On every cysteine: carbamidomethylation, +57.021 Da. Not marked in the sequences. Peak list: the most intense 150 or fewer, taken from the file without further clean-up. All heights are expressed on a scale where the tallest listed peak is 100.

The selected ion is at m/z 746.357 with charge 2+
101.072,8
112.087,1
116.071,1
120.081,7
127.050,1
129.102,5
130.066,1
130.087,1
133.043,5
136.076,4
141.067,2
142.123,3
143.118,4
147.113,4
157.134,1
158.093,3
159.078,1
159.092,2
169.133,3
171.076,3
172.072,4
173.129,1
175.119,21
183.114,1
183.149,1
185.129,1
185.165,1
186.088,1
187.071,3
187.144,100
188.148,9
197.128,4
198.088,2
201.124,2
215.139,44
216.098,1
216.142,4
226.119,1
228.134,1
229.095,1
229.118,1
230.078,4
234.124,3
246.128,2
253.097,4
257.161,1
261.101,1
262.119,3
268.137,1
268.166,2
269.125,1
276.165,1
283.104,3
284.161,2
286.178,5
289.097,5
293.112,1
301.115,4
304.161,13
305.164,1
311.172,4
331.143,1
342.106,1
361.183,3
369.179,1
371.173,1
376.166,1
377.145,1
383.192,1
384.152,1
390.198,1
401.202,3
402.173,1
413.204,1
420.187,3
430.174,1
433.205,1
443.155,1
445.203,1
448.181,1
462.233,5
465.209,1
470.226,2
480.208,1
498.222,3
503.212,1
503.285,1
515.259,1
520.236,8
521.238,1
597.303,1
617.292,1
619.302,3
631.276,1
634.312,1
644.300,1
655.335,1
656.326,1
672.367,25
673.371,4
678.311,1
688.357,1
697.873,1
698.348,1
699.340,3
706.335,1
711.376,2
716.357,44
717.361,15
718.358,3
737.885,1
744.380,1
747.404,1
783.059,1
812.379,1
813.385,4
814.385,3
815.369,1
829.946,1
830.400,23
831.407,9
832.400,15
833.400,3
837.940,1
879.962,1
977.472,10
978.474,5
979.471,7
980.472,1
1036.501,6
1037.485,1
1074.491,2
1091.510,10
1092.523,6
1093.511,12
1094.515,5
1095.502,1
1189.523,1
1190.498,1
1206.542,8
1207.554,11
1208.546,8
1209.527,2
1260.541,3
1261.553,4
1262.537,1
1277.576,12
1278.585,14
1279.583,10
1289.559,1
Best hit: TLADNFNPVSEER
Assignment confidence: 0.99
Modifications: none; Intensity explained: 65%; Backbone bonds with an ion: 11 of 12; Protein's organism: Homo sapiens; Neutral mass: 1490.699 Da
Peaks accounted for: 175.119 is y1 | 304.161 is y2 | 433.205 is y3 | 520.236 is y4 | 619.302 is y5 | 716.357 is y6 | 830.400 is y7 | 977.472 is y8 | 1091.510 is y9 | 1206.542 is y10 | 1277.576 is y11 | 215.139 is b2 | 286.178 is b3 | 401.202 is b4 | 158.093 is y1-NH3 | 503.212 is y4-NH3 | 698.348 is y6-H2O | 1074.491 is y9-NH3 | 1189.523 is y10-NH3 | 1260.541 is y11-NH3 | 197.128 is b2-H2O | 268.166 is b3-H2O | 383.192 is b4-H2O | 498.222 is b5-NH3 | 644.300 is b6-H2O | 187.144 is a2 | 157.134 is int LA-CO | 159.078 is int AD-CO | 185.129 is int LA | 187.071 is int AD | 230.078 is int DN | 234.124 is int NF-CO | 262.119 is int NF | 284.161 is int PVS | 301.115 is int ADN | 311.172 is int NPV | 377.145 is int DNF | 413.204 is int PVSE | 448.181 is int ADNF | 112.087 is imm. R-NH3 | 120.081 is imm. F | 188.148 is a2 13C | 216.142 is b2 13C | 305.164 is y2 13C | 521.238 is y4 13C | 717.361 is y6 13C | 718.358 is y6 13C2 | 831.407 is y7 13C | 978.474 is y8 13C | 1092.523 is y9 13C | 1207.554 is y10 13C | 1261.553 is y11-NH3 13C | 1278.585 is y11 13C | 1279.583 is y11 13C2

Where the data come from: Origin (species): Homo sapiens. Conditions of this sample: material: primary macrophages; treatment: influenza A virus infection (H3N2 Udorn); time: 6 h; extract: phosphopeptide enrichment (iron affinity); method: Q Exactive positive DDA top10 HCD, 110 min gradient. Fragmentation mode: HCD.